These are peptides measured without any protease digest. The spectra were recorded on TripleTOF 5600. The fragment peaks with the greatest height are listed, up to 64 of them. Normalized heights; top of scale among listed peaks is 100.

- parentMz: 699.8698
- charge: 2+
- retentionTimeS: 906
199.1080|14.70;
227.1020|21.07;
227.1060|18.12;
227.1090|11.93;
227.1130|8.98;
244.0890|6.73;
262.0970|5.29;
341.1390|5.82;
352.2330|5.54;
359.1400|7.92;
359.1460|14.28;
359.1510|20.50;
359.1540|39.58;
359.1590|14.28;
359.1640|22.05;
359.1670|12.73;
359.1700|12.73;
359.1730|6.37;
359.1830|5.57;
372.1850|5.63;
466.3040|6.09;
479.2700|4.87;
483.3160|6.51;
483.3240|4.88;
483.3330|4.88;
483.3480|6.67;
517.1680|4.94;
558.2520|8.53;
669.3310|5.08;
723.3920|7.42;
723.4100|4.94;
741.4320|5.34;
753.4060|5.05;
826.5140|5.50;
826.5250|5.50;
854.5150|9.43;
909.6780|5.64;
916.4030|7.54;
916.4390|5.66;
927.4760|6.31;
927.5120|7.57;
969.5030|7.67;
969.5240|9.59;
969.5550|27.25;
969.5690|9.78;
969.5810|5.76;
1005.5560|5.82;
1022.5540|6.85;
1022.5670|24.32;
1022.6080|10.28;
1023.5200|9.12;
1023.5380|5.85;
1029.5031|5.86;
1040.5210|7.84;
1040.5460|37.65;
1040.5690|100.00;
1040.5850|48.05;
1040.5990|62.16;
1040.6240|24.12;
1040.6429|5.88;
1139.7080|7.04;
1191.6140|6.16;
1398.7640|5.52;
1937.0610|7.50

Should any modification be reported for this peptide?
No.

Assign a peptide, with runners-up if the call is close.
KQLISGNLDAPEGG [0.99]

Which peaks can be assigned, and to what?
244.0890 -> y3-18, 262.0970 -> y3, 341.1390 -> y4-18, 352.2330 -> b3-18, 359.1540 -> y4, 372.1850 -> int ISGN, 466.3040 -> b4-17, 483.3330 -> b4, 723.4100 -> b7-18, 741.4320 -> b7, 826.5140 -> a8, 854.5150 -> b8, 916.4030 -> y10, 969.5240 -> b9, 1022.5670 -> b10-18, 1023.5380 -> b10-17, 1029.5031 -> y11, 1040.5690 -> b10

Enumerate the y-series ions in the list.
y3, y4, y10 and y11.

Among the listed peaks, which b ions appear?
b4, b7, b8, b9 and b10.

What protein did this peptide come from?
Integrin beta-2 (ITGB2, P05107), residues 223 to 236.